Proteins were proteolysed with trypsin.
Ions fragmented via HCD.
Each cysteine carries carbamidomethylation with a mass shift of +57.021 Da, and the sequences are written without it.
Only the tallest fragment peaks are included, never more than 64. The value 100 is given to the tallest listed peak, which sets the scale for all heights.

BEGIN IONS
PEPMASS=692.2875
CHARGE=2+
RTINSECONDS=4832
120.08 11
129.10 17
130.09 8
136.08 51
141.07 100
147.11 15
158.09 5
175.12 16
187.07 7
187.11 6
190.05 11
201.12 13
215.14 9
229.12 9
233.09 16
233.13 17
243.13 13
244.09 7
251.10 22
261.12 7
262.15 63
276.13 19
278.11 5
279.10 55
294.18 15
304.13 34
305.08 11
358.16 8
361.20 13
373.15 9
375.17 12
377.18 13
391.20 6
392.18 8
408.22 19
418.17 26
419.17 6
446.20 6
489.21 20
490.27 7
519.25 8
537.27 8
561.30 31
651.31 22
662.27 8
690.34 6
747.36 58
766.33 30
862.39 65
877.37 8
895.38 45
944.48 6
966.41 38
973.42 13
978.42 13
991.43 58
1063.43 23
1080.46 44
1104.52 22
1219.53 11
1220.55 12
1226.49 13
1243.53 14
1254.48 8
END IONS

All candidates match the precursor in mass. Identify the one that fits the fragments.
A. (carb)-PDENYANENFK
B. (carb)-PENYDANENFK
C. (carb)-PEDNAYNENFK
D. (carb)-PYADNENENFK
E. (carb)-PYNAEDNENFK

Option: E; peptide: (carb)-PYNAEDNENFK.

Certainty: very strong, 99%
Peak assignments:
141.07,b1
136.08,Imm-Y
895.38,y7
1080.46,y9
966.41,y8
304.13,b2
766.33,y6
418.17,b3
1063.43,y9-NH3
651.31,y5
489.21,b4
408.22,y3
276.13,a2
129.10,y1-H2O
147.11,y1
294.18,y2
1243.53,y10
1226.49,y10-NH3
120.08,Imm-F
130.09,y1-NH3
877.37,y7-H2O
519.25,y4-H2O
537.27,y4
244.09,internal-NE
391.20,y3-NH3
278.11,internal-YN